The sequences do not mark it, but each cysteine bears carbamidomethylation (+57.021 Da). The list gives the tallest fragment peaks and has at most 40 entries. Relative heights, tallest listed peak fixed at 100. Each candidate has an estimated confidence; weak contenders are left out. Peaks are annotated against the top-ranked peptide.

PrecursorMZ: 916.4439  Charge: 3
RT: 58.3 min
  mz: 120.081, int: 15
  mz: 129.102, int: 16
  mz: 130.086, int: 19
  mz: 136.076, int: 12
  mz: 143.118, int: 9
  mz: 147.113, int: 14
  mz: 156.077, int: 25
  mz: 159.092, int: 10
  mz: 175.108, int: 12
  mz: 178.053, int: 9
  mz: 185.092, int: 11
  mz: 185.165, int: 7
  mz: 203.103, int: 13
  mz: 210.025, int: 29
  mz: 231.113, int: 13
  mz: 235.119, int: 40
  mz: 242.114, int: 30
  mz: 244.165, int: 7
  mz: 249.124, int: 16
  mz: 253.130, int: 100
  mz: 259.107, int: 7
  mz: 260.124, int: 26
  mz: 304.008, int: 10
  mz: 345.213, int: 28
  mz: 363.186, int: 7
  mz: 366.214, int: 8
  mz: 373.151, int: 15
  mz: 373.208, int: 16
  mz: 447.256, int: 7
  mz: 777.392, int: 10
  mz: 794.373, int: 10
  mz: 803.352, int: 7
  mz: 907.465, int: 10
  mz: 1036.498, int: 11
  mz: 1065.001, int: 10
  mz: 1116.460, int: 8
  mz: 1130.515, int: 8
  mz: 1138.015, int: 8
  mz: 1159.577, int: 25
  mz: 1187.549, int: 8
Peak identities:
* 147.113 = y1 +K
* 363.186 = y3 +SE
* 1036.498 = y9
* 1130.515 = y19++
* 129.102 = y1-H2O
* 130.086 = y1-NH3
* 120.081 = imm. F
* 136.076 = imm. Y
Assignment: YVPKEFNAETFTFHADICTLSEK
Certainty: weak, 60%
Could also be: another sequence or form [weak, 40%]
Neutral mass: 2746.310 Da

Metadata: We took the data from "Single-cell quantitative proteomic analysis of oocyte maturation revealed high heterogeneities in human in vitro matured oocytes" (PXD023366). Species: Homo sapiens. Experimental condition: material: oocyte (single cell); time: metaphase II; treatment: in vivo maturation. Digest: trypsin. Setup: Q Exactive HF, HCD.